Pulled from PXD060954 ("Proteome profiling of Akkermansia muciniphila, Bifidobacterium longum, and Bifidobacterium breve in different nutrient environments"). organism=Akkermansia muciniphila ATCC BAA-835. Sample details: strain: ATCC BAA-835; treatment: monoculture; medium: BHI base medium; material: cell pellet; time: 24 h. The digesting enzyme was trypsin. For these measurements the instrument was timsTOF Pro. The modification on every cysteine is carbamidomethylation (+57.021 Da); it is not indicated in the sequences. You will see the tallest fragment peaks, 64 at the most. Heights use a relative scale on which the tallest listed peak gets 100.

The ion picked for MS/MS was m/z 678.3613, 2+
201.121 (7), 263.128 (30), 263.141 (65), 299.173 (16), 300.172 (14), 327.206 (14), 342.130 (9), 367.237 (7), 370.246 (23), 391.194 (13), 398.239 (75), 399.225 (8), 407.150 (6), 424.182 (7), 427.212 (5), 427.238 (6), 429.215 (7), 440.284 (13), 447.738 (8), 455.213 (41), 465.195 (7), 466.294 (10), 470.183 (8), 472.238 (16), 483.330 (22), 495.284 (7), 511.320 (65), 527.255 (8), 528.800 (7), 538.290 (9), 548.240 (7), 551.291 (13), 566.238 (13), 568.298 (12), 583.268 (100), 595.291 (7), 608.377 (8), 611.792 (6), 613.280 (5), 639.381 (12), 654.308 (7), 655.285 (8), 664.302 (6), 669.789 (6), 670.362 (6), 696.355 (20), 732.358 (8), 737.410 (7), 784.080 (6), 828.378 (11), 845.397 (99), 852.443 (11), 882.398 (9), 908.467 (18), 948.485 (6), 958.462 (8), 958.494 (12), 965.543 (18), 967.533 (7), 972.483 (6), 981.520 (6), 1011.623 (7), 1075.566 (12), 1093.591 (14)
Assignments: y2 at 263.141 | y3 at 391.194 | y7 at 845.397 | y8 at 958.494 | b3 at 299.173 | b4 at 398.239 | b5 at 511.320 | b6 at 608.377 | b7 at 737.410 | b8 at 852.443 | b9 at 965.543 | b10 at 1093.591 | y7-NH3 at 828.378 | b9-NH3 at 948.485 | b10-H2O at 1075.566 | a4 at 370.246 | a5 at 483.330 | internal-PED at 342.130 | internal-LNVL at 440.284 | internal-LPED at 455.213 | internal-PEDLQ at 583.268
Putative peptide: ALNVLPEDLQPF
Conf.: secure
Lower-ranked matches: nothing close
Modified residues: none; Formula: C63H98N14O19; Calculated monoisotopic mass: 1354.7133 Da; Explained intensity: 62%; Cleavages seen: 8 of 11; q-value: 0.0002; Protein match: Thioredoxin domain (Amuc_1841, B2UN47); Protein positions: 175-186; Organism: Akkermansia muciniphila; Neutral mass: 1354.708 Da; Termini: one end was not made by the enzyme